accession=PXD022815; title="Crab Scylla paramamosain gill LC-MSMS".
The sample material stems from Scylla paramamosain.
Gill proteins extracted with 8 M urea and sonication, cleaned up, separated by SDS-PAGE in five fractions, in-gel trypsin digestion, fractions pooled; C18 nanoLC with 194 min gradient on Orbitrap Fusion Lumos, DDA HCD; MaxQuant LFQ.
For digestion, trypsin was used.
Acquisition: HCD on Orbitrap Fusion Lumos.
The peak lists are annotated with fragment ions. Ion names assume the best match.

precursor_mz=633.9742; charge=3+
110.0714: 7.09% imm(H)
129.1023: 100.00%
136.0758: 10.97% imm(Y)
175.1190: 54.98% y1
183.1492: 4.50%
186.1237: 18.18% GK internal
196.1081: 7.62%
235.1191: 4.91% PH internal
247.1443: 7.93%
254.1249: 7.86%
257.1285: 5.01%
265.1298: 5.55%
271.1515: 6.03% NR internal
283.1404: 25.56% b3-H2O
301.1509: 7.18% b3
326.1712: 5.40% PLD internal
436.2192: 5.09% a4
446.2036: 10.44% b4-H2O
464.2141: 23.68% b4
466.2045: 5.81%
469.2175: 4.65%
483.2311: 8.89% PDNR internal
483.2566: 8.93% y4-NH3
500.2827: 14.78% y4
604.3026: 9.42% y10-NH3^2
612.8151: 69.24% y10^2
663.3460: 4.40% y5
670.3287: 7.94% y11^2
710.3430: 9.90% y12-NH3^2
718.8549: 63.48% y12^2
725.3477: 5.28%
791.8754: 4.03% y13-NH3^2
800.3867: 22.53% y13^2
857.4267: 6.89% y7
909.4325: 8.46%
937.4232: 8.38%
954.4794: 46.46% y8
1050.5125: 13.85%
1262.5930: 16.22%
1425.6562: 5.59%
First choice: DGKYPDNRPHGYPLDR
Reliability: 0.99
Formula: C83H122N26O26; Monoisotopic mass: 1898.9024 Da; Precursor mass error: -0.8 ppm; Explained intensity: 69%; Backbone bonds with an ion: 9 of 15; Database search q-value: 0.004; Order not shown by the fragments: D1-K3, N7-R8, H10-G11, P13-D15